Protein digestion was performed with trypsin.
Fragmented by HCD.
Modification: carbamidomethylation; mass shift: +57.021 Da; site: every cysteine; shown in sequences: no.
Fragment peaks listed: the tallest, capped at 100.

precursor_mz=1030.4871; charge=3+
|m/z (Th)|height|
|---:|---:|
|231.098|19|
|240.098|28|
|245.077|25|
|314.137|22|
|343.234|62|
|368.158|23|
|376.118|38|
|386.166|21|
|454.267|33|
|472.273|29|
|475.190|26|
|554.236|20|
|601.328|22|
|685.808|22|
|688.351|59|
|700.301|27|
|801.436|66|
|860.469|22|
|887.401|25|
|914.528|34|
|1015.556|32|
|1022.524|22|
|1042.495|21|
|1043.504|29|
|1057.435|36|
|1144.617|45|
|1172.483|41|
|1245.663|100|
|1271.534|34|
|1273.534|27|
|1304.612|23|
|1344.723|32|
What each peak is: 343.23 (y(3) +PVK), 472.27 (y(4) +E), 601.33 (y(5) +E), 688.35 (y(6) +S), 801.44 (y(7) +I), 914.53 (y(8) +I), 1015.56 (y(9) +T), 1144.62 (y(10) +E), 1245.66 (y(11) +T), 1344.72 (y(12) +V), 386.17 (b(3) +EQQ), 700.30 (b(6) +GEQ), 1057.44 (b(9) +EEV), 1172.48 (b(10) +D), 1271.53 (b(11) +V), 454.27 (y(4)-H2O), 240.10 (b(2)-H2O), 368.16 (b(3)-H2O), 231.10 (int. TE), 245.08 (int. DE), 376.12 (int. MDE), 475.19 (int. VMDE)
Best match: EQQGEQEEVDVVMDEVTETIISEEPVK, probability 99%
Formula: C129H209N31O54S
Error: +3.7 ppm
Share of listed intensity explained: 78%
Cleavages seen: 15 of 26
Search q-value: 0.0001